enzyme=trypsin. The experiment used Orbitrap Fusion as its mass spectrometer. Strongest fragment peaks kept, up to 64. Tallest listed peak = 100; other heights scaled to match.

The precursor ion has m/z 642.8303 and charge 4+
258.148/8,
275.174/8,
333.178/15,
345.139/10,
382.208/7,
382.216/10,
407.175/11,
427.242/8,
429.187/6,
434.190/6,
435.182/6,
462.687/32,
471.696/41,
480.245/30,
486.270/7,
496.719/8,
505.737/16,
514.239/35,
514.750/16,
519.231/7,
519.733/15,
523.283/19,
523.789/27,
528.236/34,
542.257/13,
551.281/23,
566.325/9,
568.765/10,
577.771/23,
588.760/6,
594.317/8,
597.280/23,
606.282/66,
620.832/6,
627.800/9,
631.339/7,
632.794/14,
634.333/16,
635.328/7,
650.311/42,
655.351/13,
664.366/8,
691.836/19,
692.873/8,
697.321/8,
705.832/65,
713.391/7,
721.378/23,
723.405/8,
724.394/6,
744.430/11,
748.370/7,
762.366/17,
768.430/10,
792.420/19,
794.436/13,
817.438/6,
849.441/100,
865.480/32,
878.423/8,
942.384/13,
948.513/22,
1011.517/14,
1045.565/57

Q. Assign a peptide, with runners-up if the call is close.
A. {"EHGFYGGHGIVGAQIPVGAGIAFADK": "confident, 99%"}

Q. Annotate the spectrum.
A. 333.18 [y3], 382.21 [internal-PVGAG], 462.69 [b9-H2O++], 471.70 [b9++], 480.25 [y4], 519.23 [b10-H2O++], 523.28 [y11++], 528.24 [b10++], 551.28 [y5], 568.77 [b11-H2O++], 577.77 [b11++], 597.28 [b12-H2O++], 606.28 [b12++], 632.79 [b13-H2O++], 664.37 [y6], 697.32 [b14-NH3++], 705.83 [b14++], 721.38 [y7], 762.37 [b15++], 792.42 [y8], 849.44 [y9], 942.38 [b9], 948.51 [y10], 1045.57 [y11]

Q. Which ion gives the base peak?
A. The signal at m/z 849.441 corresponds to y9, namely the last 9 residues (GAGIAFADK), charge 1+.

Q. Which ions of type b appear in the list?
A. b9, b10, b11, b12, b14 and b15.

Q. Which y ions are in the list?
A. y3, y4, y5, y6, y7, y8, y9, y10 and y11.

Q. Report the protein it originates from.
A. Pyruvate dehydrogenase E1 component subunit alpha (pdhA, A0AA94F2J4, Flavobacterium columnare), residues 108 to 133; it is shared, with other genes numbering 3.